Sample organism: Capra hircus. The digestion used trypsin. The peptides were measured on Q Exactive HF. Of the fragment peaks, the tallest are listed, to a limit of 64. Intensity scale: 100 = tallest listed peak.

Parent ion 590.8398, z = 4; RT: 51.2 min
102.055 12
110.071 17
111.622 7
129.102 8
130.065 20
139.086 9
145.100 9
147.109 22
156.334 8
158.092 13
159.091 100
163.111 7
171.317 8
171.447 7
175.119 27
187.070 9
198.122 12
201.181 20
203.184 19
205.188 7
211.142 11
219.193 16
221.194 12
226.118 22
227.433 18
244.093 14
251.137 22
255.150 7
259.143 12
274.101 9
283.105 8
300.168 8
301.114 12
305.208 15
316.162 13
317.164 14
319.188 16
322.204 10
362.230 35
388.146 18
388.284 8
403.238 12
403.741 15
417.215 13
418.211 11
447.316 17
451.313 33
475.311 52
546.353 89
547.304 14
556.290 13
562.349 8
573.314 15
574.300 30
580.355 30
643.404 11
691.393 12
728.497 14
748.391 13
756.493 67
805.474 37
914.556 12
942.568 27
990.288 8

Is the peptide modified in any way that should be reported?
Yes, modified as follows: an iTRAQ 8-plex tag on the N-terminus and an iTRAQ 8-plex tag on K16.

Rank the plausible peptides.
[+304.2054]-GIAPLWISGENIPQEK[+304.2054]
Estimated confidence: 0.99

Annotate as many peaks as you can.
ion	m/z
imm E	102.055
imm W	159.091
internal-GE	187.070
internal-PQ-CO	198.122
internal-PL	211.142
internal-PQ	226.118
internal-EN	244.093
internal-SGE	274.101
internal-LW	300.168
internal-GEN	301.114
b1	362.230
internal-SGEN	388.146
y4²⁺	403.238
a2	447.316
y1	451.313
b2	475.311
b3	546.353
y2-H2O	562.349
y2	580.355
b4	643.404
y3-NH3	691.393
a5	728.497
b5	756.493
y4	805.474
b6	942.568

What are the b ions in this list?
b1, b2, b3, b4, b5 and b6.

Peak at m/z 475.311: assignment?
The ion observed at m/z 475.311 is b2. It represents the first 2 residues (GI), charge 1+.

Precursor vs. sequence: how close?
Error -2.5 ppm vs. calculated m/z 590.8413.

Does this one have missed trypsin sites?
No site was missed.